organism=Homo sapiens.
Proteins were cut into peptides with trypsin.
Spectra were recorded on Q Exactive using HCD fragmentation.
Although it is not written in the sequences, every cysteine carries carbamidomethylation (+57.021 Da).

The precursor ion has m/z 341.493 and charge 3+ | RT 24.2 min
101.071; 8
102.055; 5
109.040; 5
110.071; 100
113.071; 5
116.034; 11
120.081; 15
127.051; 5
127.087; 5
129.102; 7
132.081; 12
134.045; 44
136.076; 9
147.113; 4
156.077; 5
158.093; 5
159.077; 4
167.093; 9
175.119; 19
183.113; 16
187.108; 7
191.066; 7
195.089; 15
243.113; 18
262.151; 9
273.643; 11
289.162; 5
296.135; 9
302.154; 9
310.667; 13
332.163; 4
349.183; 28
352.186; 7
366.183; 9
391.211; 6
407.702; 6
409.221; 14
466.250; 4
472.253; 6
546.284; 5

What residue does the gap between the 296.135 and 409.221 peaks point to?
The two peaks differ by 113.086; this matches leucine or isoleucine (L/I), residue mass 113.084.

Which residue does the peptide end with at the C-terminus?
D (aspartate).

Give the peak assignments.
134.045 y1; 191.066 y2; 195.089 b2; 296.135 b3; 409.221 b4; 546.284 b5; 273.643 b5++; 302.154 b6++; 366.183 b7++; 116.034 y1-H2O; 391.211 b4-H2O; 407.702 b8-H2O++; 167.093 a2; 159.077 internal GT; 101.071 immonium Q; 110.071 immonium H

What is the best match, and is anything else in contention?
#1 HGTIHGQTGD | 0.99

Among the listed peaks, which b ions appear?
b2, b3, b4, b5, b6 and b7.

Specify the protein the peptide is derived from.
Filaggrin-2 (FLG2, Q5D862), residues 1767 to 1776.

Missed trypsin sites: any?
No missed cleavages.

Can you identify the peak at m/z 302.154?
m/z 302.154 = b6++; the first 6 residues (HGTIHG), charge 2+.